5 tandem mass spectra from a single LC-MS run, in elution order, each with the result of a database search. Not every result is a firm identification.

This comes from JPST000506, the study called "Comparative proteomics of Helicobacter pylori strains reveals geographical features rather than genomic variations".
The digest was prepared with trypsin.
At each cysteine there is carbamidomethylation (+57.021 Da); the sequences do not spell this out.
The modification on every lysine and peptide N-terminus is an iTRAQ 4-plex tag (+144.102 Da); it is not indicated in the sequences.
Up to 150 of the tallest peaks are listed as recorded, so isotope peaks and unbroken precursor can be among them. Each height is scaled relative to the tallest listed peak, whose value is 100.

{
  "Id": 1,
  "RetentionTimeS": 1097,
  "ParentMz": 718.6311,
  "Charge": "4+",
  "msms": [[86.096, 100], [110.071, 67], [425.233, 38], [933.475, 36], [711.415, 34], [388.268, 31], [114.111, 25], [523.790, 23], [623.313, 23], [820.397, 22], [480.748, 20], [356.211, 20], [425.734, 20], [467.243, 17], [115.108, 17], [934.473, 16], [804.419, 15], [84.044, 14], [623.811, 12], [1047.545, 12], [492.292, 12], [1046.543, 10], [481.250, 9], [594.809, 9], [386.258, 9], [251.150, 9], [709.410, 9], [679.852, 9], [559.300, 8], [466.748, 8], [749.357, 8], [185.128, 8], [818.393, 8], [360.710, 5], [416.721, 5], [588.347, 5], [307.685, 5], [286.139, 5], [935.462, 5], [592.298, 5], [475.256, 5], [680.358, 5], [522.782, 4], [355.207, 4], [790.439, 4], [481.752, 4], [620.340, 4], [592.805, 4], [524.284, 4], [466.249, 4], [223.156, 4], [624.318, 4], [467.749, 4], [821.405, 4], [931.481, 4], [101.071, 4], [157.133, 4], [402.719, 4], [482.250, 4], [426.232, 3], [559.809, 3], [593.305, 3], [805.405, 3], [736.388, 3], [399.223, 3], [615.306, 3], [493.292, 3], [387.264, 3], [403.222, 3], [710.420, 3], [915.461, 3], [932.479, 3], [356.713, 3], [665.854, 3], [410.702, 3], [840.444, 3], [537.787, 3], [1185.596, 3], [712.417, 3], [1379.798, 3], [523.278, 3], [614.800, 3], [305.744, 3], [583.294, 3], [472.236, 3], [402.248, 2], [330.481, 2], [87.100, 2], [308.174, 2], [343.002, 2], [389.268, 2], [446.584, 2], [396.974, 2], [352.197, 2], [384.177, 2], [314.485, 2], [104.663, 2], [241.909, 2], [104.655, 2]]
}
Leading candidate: no peptide assigned

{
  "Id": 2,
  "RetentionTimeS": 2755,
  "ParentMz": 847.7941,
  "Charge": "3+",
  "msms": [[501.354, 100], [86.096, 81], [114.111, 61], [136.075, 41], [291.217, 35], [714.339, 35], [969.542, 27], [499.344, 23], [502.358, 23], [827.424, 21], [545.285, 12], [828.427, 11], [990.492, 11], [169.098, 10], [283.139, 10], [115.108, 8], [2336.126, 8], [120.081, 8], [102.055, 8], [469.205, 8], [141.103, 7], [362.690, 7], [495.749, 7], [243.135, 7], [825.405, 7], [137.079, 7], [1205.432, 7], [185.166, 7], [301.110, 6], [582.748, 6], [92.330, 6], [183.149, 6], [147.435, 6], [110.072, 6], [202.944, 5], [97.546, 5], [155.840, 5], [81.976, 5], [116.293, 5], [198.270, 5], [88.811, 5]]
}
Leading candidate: not identified

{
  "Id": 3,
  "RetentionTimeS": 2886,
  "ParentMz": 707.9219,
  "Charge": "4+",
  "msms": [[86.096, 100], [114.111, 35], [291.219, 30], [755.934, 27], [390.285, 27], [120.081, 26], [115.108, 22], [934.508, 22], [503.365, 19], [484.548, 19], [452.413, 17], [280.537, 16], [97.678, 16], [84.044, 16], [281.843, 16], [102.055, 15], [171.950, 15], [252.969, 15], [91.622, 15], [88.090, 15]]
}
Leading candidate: AIEIKVPDIGADEVEITEILVK at M+2 (0.60)
Peak labels: 291.22 = y1, 390.29 = y2, 503.37 = y3, 755.93 = b12++, 934.51 = b15++, 84.04 = E-H2O immonium, 86.10 = L/I immonium, 102.06 = E immonium, 114.11 = tag reporter, 115.11 = tag reporter

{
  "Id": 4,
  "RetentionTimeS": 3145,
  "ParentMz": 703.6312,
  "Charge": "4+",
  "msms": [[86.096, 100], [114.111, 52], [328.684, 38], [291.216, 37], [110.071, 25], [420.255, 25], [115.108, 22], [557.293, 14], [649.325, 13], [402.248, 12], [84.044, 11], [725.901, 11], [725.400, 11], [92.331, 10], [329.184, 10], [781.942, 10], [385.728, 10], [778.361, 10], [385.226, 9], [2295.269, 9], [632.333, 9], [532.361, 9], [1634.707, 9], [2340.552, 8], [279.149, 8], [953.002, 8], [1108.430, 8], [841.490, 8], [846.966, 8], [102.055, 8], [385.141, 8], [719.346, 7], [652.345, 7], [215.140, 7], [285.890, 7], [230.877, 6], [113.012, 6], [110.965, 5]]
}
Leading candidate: QFHVLLSTIHELQQTLENDEK at M+1 (0.85)
Peak labels: 291.22 = y1, 420.26 = y2, 649.33 = y4, 778.36 = y5, 557.29 = b3, 279.15 = b3++, 328.68 = b4++, 385.23 = b5++, 725.40 = b11++, 781.94 = b12++, 402.25 = y2-H2O, 215.14 = internal TI, 84.04 = E-H2O immonium, 86.10 = L/I immonium, 102.06 = E immonium, 110.07 = H immonium, 114.11 = tag reporter, 115.11 = tag reporter, 329.18 = b4++ 13C, 385.73 = b5++ 13C, 725.90 = b11++ 13C

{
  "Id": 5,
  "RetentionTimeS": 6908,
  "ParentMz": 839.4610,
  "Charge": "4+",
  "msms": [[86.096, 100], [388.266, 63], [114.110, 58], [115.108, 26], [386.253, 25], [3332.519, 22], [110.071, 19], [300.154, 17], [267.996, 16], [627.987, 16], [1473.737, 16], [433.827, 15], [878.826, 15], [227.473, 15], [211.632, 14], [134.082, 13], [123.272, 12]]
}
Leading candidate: QLPAEIGELCNLITLDVAHNQLEHLPK at M+1 (0.45) / QLPAEIGELCN[Deamidated]LITLDVAHNQLEHLPK (0.05) / QLPAEIGELCNLITLDVAHN[Deamidated]QLEHLPK (0.05)
Either deamidation, or the instrument picked a heavier isotope.
Peak labels under the best match: 388.27 = y2, 386.25 = b2, 300.15 = internal EIG, 86.10 = L/I immonium, 110.07 = H immonium, 114.11 = tag reporter, 115.11 = tag reporter